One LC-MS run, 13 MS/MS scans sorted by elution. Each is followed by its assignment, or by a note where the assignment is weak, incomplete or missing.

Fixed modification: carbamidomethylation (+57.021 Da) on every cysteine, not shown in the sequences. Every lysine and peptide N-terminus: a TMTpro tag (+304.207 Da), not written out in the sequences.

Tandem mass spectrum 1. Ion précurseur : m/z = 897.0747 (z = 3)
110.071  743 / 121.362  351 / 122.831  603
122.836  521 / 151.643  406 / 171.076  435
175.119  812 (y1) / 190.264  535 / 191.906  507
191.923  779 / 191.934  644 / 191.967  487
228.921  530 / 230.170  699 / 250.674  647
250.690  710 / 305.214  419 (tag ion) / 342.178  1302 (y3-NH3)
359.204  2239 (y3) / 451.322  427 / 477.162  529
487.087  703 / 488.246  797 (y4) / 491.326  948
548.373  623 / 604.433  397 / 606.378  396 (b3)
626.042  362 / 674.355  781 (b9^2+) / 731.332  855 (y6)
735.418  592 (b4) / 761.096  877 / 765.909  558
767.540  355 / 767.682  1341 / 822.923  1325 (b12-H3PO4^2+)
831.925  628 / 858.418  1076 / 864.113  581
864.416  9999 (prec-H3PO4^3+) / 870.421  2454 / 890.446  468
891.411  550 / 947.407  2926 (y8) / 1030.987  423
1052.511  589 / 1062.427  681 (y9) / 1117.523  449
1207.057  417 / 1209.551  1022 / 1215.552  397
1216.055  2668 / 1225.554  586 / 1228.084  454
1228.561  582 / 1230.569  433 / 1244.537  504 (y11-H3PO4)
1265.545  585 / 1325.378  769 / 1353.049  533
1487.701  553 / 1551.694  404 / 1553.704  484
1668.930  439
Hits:
1) TSLEQCPARLS[Phospho]DSENEEPSR - 90%
Molecular formula: C99[13C]7H175N30[15N]2O45PS
Calculated monoisotopic mass: 2688.2023 Da
Intensity explained: 42%
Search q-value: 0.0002
Observed mass: 2688.202 Da
Stretches of unproven order: T1-L3, Q5-R9, L10-S11, S13-E14, N15-E16, P18-S19

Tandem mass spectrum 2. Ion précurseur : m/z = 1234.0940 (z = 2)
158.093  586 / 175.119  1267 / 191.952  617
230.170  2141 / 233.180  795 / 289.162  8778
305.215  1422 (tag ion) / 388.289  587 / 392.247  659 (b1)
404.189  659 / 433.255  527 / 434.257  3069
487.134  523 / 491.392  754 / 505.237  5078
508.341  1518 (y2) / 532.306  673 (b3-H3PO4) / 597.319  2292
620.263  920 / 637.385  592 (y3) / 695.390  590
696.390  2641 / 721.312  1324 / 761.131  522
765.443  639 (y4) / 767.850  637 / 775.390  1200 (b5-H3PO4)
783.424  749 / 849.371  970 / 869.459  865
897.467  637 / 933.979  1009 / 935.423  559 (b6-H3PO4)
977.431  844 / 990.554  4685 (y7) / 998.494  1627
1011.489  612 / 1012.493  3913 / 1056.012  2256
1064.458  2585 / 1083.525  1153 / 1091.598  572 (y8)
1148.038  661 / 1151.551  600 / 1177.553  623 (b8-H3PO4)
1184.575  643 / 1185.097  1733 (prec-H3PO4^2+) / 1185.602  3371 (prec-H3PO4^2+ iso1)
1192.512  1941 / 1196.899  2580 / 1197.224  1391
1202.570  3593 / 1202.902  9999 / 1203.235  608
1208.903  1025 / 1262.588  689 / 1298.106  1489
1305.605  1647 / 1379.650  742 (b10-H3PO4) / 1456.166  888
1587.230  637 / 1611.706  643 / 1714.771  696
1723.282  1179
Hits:
1) SAS[Phospho]QDCIETTPGAQEGK - 85%
2) S[Phospho]ASQDCIETTPGAQEGK - 5%
Molecular formula: C86[13C]14H166N23[15N]4O40PS
Calculated monoisotopic mass: 2466.1595 Da
Intensity explained: 19%
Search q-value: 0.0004
Observed mass: 2466.173 Da
Stretches of unproven order: A2-T9, P11-A13, G16-K17

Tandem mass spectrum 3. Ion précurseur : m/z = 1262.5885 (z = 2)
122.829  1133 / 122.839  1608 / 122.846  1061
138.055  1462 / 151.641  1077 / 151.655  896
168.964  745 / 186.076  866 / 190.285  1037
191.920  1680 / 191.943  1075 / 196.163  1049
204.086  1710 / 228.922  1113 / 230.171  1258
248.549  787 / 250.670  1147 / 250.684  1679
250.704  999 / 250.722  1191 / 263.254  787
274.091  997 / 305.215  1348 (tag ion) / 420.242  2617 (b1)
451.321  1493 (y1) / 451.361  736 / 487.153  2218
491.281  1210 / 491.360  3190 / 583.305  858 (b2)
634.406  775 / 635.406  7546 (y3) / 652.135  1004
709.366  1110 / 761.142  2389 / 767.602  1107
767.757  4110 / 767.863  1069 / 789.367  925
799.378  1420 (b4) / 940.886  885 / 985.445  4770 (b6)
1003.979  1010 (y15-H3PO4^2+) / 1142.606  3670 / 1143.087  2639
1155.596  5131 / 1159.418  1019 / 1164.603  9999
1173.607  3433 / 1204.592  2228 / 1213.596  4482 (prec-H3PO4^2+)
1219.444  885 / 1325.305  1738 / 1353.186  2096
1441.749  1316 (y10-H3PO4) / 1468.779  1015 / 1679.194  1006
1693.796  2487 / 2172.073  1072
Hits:
1) DYSEADGLS[Phospho]ERTT[Phospho]PSK - 50%
2) DYSEADGLSERT[Phospho]T[Phospho]PSK - 20%
3) DYSEADGLS[Phospho]ERT[Phospho]TPSK - 15%
Observed mass: 2523.162 Da

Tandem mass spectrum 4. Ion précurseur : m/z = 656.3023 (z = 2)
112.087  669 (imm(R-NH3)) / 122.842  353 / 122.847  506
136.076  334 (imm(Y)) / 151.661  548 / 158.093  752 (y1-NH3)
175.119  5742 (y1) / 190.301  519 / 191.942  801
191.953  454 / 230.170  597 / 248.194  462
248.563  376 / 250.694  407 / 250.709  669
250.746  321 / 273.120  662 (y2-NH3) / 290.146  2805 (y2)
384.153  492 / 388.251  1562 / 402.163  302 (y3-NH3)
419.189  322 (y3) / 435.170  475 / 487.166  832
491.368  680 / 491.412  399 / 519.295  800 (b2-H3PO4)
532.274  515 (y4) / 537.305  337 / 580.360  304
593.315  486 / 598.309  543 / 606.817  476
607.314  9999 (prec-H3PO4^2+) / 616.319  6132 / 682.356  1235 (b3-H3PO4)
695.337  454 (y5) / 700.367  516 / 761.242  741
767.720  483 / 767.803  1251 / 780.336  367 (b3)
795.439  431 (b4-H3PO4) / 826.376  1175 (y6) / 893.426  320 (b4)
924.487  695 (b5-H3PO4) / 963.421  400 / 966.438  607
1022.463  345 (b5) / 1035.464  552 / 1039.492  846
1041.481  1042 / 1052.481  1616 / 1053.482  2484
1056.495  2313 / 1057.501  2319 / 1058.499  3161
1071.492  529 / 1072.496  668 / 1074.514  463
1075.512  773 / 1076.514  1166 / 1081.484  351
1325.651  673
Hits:
1) T[Phospho]MYLEDR - 99%
Molecular formula: C47[13C]7H88N11[15N]2O20PS
Calculated monoisotopic mass: 1310.5902 Da
Intensity explained: 40%
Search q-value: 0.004
Observed mass: 1310.590 Da
Stretches of unproven order: none

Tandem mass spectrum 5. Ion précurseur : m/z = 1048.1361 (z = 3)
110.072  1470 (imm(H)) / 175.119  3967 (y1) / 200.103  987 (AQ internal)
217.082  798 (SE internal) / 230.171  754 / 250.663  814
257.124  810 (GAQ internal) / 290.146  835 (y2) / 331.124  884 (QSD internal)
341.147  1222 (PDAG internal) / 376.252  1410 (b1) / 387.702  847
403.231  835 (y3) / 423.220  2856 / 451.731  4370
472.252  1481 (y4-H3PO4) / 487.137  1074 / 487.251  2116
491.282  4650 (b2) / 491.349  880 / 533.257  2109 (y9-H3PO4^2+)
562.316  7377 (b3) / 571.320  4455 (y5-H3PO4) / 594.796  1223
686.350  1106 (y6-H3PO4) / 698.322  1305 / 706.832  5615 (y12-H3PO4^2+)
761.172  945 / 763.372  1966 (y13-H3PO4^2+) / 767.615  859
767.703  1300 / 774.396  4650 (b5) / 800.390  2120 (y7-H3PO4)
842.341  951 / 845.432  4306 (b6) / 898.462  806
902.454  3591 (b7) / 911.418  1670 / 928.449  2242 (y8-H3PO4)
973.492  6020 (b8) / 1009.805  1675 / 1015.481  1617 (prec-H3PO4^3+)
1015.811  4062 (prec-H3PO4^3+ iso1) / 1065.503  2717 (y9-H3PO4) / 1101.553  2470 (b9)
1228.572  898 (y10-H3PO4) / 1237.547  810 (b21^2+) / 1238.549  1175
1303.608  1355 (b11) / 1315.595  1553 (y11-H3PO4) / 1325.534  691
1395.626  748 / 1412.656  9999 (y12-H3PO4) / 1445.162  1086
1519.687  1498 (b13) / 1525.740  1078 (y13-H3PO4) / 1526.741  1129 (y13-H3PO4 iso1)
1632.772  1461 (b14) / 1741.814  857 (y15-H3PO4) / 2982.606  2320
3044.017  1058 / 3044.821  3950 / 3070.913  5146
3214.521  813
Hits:
1) ADAPDAGAQSDSELPSYHQNDVS[Phospho]LDR - 99%
Molecular formula: C121[13C]7H198N35[15N]2O53P
Calculated monoisotopic mass: 3141.3849 Da
Intensity explained: 70%
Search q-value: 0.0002
Observed mass: 3141.386 Da
Stretches of unproven order: P4-D5, S10-D11, S12-E13, P15-D21, V22-S23

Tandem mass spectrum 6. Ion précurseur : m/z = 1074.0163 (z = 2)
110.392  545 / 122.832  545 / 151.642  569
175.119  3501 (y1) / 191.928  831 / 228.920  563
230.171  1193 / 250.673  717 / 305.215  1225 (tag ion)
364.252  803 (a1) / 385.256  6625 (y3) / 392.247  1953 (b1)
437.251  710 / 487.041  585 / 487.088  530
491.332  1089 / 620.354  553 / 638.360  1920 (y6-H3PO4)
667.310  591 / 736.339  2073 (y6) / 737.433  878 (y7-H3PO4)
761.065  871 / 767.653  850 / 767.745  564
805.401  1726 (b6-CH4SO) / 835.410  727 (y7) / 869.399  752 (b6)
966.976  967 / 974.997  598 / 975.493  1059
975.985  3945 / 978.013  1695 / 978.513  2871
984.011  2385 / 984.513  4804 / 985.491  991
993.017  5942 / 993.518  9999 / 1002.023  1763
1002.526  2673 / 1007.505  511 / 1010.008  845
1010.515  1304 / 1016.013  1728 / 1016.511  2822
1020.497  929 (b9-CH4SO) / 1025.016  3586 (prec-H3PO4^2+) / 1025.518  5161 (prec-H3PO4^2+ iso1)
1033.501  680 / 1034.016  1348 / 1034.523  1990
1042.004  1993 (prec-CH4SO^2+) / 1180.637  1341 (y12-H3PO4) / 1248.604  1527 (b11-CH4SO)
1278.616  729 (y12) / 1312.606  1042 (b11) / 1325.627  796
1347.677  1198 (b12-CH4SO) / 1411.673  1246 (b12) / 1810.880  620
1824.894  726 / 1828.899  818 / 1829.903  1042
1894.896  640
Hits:
1) SM[Oxidation]GTGDSAGVEVPSS[Phospho]PLR - 85%
2) something else - 15%
Molecular formula: C79[13C]7H145N22[15N]2O35PS
Calculated monoisotopic mass: 2145.9938 Da
Intensity explained: 38%
Observed mass: 2146.018 Da
Stretches of unproven order: M2-D6, S7-E11, P13-S15, P16-L17

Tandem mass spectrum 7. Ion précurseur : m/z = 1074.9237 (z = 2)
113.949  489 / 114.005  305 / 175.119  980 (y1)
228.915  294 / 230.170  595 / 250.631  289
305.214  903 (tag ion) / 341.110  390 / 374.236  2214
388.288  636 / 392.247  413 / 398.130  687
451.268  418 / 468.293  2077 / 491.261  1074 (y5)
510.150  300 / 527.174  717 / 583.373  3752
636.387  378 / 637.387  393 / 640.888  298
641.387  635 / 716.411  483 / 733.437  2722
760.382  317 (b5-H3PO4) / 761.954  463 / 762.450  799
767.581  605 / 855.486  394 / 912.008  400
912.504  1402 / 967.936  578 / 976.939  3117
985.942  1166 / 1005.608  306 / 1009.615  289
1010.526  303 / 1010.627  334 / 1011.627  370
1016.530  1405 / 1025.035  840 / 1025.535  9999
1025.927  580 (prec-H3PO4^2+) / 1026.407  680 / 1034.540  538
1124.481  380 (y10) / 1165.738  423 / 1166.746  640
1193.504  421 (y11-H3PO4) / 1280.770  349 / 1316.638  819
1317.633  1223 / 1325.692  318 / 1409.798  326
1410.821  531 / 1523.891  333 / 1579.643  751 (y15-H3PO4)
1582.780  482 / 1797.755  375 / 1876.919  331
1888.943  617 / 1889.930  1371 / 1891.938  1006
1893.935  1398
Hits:
1) S[Phospho]PSSDS[Phospho]WTCADASTGR - 80%
2) something else - 20%
Observed mass: 2147.833 Da

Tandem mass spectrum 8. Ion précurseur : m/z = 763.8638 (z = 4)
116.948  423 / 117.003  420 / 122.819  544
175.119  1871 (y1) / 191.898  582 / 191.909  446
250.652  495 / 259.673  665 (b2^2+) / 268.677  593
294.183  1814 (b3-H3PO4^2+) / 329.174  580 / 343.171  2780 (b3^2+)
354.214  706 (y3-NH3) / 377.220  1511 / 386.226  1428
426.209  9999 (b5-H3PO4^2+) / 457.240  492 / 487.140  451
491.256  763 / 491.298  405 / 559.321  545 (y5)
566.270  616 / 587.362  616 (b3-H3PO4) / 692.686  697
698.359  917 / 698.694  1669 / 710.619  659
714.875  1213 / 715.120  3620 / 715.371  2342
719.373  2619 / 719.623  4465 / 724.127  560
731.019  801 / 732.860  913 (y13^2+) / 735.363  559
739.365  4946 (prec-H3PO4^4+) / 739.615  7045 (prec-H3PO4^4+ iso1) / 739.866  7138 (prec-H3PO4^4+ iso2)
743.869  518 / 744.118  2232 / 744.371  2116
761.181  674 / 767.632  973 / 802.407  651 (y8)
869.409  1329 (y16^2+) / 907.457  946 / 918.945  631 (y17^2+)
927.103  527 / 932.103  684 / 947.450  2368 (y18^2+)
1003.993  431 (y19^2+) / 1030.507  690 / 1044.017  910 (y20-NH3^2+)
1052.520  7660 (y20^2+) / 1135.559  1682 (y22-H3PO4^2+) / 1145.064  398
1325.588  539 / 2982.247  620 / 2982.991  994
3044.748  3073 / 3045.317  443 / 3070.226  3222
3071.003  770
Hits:
1) GRS[Phospho]PS[Phospho]PLGVGSETFREEGGESTPVR - 90%
Molecular formula: C116[13C]7H201N35[15N]2O49P2
Calculated monoisotopic mass: 3051.4025 Da
Intensity explained: 53%
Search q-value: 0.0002
Observed mass: 3051.426 Da
Stretches of unproven order: G1-R2, P4-S5, G10-E12, T13-E17, G18-E20, S21-V24

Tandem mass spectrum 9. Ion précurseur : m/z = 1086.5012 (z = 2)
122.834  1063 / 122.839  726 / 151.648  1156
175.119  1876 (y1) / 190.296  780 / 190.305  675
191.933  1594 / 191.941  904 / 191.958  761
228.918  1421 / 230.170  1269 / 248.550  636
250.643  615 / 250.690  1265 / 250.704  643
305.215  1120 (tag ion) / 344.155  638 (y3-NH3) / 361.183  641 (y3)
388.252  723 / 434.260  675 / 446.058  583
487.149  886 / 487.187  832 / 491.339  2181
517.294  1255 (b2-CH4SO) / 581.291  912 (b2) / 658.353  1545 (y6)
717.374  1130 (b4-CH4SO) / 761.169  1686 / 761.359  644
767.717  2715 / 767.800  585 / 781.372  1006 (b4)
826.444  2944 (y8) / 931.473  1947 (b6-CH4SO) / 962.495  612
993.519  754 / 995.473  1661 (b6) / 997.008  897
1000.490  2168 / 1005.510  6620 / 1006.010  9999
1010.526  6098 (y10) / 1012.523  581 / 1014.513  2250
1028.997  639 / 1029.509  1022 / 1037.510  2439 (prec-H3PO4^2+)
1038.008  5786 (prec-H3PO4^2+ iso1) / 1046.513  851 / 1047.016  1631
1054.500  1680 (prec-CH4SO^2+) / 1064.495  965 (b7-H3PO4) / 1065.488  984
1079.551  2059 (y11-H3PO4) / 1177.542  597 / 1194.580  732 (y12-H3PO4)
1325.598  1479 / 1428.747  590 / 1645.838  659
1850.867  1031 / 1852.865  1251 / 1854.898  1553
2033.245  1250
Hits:
1) M[Oxidation]EAEVDS[Phospho]PSPAPSLGER - 95%
Molecular formula: C81[13C]7H144N21[15N]2O36PS
Calculated monoisotopic mass: 2170.9778 Da
Intensity explained: 37%
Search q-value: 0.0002
Observed mass: 2170.988 Da
Stretches of unproven order: M1-E2, A3-E4, V5-D6, P8-S9, P10-A11, P12-L14, G15-E16

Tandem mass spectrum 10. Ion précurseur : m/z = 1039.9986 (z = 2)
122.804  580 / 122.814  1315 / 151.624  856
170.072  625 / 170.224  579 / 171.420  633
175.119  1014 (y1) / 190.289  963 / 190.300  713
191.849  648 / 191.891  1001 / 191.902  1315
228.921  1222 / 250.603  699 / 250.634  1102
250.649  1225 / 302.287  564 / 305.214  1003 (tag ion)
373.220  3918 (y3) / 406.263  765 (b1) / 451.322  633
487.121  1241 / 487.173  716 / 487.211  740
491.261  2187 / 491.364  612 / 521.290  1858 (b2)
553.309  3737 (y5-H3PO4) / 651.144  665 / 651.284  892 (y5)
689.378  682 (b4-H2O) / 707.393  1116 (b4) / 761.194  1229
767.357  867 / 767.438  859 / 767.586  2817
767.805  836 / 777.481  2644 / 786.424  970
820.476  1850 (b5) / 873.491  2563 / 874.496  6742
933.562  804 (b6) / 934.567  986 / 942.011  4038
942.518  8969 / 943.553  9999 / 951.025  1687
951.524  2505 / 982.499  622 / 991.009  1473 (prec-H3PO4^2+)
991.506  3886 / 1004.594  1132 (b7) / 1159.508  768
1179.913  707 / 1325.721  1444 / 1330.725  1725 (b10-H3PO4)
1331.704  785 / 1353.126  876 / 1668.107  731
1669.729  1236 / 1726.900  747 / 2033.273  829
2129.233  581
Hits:
1) TDSVIIADQT[Phospho]PT[Phospho]PTR - 99%
Molecular formula: C76[13C]7H142N20[15N]2O35P2
Calculated monoisotopic mass: 2077.9659 Da
Intensity explained: 21%
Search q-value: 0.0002
Observed mass: 2077.983 Da
Stretches of unproven order: S3-V4, D8-T10, P11-T12, P13-T14

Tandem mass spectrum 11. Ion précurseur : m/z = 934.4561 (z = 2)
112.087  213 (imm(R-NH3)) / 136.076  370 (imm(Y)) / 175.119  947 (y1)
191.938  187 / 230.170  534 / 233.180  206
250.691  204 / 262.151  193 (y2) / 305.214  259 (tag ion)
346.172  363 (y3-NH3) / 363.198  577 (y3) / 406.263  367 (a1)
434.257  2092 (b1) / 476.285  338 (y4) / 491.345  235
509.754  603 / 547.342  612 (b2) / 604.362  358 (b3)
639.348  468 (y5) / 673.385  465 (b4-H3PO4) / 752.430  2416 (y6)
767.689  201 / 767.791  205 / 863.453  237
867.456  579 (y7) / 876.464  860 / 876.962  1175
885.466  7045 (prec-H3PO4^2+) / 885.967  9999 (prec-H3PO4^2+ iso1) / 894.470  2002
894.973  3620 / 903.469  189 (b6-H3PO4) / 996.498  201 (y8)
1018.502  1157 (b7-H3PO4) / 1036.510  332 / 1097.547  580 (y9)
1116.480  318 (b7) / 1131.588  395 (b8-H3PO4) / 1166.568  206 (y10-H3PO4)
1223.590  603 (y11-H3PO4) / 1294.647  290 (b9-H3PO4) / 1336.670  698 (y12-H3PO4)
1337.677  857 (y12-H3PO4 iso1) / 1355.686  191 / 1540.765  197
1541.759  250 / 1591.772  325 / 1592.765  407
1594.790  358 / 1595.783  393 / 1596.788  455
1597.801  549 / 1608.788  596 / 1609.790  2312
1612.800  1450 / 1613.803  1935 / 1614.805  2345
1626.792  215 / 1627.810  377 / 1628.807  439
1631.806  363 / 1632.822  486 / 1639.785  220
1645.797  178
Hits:
1) ELGS[Phospho]TEDIYITSR - 98%
Molecular formula: C71[13C]7H128N17[15N]2O31P
Calculated monoisotopic mass: 1866.8937 Da
Intensity explained: 57%
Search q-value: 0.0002
Observed mass: 1866.898 Da
Stretches of unproven order: none

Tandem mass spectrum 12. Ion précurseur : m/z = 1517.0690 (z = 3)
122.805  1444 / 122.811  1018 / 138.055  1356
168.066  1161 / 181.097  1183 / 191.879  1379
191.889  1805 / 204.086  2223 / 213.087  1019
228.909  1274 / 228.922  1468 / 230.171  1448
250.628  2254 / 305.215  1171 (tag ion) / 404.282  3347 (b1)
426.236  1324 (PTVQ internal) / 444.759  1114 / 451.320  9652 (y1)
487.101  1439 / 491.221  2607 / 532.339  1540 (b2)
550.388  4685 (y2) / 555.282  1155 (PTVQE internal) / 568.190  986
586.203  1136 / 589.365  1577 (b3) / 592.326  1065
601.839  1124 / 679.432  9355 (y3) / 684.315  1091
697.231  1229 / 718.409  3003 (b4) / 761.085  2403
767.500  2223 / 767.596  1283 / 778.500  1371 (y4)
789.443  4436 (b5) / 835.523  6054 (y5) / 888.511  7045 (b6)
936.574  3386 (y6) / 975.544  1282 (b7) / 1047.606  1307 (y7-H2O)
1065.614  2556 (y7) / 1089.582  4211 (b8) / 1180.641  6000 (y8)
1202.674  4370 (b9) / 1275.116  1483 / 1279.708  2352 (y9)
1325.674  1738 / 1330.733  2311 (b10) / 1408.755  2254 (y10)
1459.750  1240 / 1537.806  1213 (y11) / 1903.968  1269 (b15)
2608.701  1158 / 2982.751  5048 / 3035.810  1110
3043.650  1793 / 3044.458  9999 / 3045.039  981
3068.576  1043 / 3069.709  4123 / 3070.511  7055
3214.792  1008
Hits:
1) VQGEAVSNIQENTQTPTVQEES[Phospho]EEEEVDETGVEVK - 55%
2) VQGEAVSNIQENTQTPT[Phospho]VQEESEEEEVDETGVEVK - 25%
3) VQGEAVSNIQENTQT[Phospho]PTVQEESEEEEVDETGVEVK - 10%
4) something else - 10%
Observed mass: 4548.185 Da

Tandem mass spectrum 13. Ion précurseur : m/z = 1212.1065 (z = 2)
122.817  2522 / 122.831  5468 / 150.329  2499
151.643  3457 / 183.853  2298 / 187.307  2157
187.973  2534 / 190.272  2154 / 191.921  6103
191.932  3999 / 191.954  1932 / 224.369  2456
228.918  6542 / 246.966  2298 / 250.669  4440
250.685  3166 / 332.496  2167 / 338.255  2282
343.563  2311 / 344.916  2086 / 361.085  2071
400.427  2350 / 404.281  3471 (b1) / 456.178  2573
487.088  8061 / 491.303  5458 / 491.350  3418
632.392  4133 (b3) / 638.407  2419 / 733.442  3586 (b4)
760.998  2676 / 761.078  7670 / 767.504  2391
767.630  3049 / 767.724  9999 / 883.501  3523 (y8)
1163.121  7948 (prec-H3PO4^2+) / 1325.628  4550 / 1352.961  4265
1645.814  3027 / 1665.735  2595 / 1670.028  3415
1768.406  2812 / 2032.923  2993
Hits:
1) VLDTPLS[Phospho]EGDEPTTLPAQR - 60%
2) something else - 40%
Observed mass: 2422.198 Da

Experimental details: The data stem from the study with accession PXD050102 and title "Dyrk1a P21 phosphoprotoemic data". The sample originates from Mus musculus. The study characterises knock-in mice carrying a human autism-linked Dyrk1a frameshift mutation (I48K) and tests whether early chronic lithium treatment rescues their phenotypes. Whole-brain phospho-proteomes were compared between wild-type and mutant mice, vehicle- or lithium-treated, at postnatal day 21. Only two fraction runs are deposited, so each run likely holds several conditions. The proteins were cleaved with trypsin. Note that the data were acquired on Orbitrap Fusion with HCD fragmentation.